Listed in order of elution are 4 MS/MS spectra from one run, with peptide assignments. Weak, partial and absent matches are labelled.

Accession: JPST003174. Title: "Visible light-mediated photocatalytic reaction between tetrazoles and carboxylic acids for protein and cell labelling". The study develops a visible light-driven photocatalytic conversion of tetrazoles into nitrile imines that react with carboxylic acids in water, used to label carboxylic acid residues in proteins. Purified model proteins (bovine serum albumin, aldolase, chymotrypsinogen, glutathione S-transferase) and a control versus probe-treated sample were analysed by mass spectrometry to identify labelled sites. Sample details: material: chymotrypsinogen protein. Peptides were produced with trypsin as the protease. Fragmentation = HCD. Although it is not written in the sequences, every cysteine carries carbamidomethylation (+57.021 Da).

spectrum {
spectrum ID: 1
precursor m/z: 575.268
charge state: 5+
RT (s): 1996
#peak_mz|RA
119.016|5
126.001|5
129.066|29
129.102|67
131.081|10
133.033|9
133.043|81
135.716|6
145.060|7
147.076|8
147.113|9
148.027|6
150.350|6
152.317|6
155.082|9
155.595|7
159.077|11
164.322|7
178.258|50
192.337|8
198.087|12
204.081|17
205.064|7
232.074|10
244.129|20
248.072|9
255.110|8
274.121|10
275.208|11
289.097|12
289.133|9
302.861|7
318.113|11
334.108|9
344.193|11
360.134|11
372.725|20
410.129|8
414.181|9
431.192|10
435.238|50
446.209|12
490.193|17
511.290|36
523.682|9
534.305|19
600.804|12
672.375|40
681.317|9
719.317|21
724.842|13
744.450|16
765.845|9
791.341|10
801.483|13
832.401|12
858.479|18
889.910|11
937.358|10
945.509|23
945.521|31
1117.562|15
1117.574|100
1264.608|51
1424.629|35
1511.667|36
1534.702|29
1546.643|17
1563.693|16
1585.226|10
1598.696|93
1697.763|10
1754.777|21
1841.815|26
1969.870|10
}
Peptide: IKDAMICAGASGVSSCM(+15.99)GDSGGPLVCKK (confidence 0.99)
Modified residues: oxidation on M17; Explained intensity: 56%
Ion assignments: 1598.696 is y15 | 133.043 is C(cam) immonium | 129.102 is y1-H2O | 1264.608 is y12 | 435.238 is y3 | 672.375 is b6 | 1511.667 is y14 | 1424.629 is y13 | 945.521 is y9 | 1534.702 is y15-CH4SO | 1841.815 is y18 | 1754.777 is y17 | 372.725 is y6++ | 244.129 is int SGV | 534.305 is y4 | 858.479 is y8 | 744.450 is y6 | 1117.562 is y11 | 724.842 is b15++ | 832.401 is b7 | 289.097 is int CAG | 446.209 is int KDAM | 360.134 is int CAGA | 275.208 is y2 | 318.113 is int DAM | 1969.870 is y20 | 431.192 is int DAMI | 791.341 is y15-NH3++ | 1697.763 is y16 | 147.113 is y1

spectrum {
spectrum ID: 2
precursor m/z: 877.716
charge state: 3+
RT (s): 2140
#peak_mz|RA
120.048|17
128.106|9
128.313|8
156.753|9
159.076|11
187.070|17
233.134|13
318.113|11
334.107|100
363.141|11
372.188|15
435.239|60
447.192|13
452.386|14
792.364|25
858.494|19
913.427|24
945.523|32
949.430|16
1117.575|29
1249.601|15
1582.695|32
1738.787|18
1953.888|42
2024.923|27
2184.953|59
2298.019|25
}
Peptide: DAM(+15.99)ICAGASGVSSCMGDSGGPLVCKK (confidence 0.90)
Modified residues: oxidation on M3; Explained intensity: 76%
Ion assignments: 334.107 is b3 | 435.239 is y3 | 2184.953 is y22 | 1953.888 is y20 | 1582.695 is y15 | 945.523 is y9 | 1117.575 is y11 | 2024.923 is y21 | 2298.019 is y23 | 913.427 is y18++ | 858.494 is y8 | 1738.787 is y17 | 187.070 is b2 | 447.192 is b4 | 159.076 is a2

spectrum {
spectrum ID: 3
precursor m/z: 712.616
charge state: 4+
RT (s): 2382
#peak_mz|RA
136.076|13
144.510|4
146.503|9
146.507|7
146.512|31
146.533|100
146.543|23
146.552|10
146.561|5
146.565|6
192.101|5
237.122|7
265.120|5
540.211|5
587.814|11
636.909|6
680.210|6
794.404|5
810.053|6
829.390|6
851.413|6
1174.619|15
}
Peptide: YTNANTPDRLQQASLPLLSNTNCKK (confidence 0.60); or another sequence or form (confidence 0.40)
Ion assignments: 1174.619 is y10 | 136.076 is Y immonium | 587.814 is y10++ | 237.122 is a2 | 851.413 is y7 | 265.120 is b2

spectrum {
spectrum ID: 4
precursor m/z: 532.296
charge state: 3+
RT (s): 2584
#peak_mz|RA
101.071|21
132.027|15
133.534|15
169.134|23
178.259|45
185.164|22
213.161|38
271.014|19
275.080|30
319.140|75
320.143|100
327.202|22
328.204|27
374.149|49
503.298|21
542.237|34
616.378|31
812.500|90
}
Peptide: GCGVPAIQPVLSGLAR (confidence 0.90)
Modified residues: only the fixed ones; Explained intensity: 41%
Ion assignments: 812.500 is y8 | 374.149 is b4 | 542.237 is b6 | 616.378 is y6 | 275.080 is b3 | 503.298 is y5 | 101.071 is Q immonium